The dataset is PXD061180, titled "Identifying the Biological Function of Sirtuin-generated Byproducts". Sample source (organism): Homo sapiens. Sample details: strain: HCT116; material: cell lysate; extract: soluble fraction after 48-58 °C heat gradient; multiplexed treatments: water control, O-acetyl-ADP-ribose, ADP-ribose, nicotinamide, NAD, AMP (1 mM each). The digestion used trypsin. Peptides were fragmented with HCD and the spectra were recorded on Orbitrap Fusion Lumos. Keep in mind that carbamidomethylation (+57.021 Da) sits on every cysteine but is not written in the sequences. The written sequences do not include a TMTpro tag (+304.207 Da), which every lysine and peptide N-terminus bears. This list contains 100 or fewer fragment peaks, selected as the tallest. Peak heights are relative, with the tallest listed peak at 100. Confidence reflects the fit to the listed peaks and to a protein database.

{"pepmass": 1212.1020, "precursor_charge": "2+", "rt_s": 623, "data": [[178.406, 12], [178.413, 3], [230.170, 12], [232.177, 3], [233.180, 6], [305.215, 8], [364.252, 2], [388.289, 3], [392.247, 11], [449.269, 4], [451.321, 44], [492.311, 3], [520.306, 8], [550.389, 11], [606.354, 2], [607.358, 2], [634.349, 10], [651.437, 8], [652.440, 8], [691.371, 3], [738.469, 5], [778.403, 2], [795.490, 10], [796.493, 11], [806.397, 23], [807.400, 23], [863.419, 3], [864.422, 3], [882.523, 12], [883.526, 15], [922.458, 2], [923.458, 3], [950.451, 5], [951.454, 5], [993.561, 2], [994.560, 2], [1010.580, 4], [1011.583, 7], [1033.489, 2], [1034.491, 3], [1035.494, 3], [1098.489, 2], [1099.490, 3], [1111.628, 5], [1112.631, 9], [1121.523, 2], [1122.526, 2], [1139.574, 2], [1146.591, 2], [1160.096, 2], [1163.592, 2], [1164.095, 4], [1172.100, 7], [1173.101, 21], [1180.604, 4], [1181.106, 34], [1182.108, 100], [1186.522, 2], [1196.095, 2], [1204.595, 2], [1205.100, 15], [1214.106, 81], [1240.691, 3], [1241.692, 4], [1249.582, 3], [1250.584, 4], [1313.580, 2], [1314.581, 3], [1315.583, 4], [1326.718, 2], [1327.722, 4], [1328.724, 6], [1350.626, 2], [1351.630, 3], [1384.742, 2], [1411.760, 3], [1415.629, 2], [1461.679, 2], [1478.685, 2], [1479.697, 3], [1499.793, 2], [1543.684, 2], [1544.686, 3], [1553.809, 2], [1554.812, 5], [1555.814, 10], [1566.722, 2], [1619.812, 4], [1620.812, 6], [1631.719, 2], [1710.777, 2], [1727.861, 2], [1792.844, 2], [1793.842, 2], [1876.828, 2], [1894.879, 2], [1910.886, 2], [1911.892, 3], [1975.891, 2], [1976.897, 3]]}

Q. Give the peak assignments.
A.
451.321 y1 +K
550.389 y2 +V
651.437 y3 +T
738.469 y4 +S
795.490 y5 +G
882.523 y6 +S
1010.580 y7 +Q
1111.628 y8 +T
1326.718 y10 +SQ
392.247 b1 +S
449.269 b2 +G
520.306 b3 +A
634.349 b4 +N
691.371 b5 +G
806.397 b6 +D
863.419 b7 +G
950.451 b8 +S
993.561 y7-NH3
1553.809 y13-CH4SO
1033.489 b9-CH4SO
364.252 a1
492.311 a3
606.354 a4
778.403 a6
922.458 a8
305.215 whole tag
807.400 b6 iso1
951.454 b8 iso1

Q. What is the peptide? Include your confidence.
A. SGANGDGSM[Oxidation]SQTQSGSTVK
Estimated confidence: confident

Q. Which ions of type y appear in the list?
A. y1, y2, y3, y4, y5, y6, y7, y8 and y10.

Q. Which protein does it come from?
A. Protease 1 (P15636, Achromobacter lyticus), residues 293 to 311.

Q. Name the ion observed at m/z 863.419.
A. The signal at m/z 863.419 corresponds to b7, namely the first 7 residues (SGANGDG), charge 1+.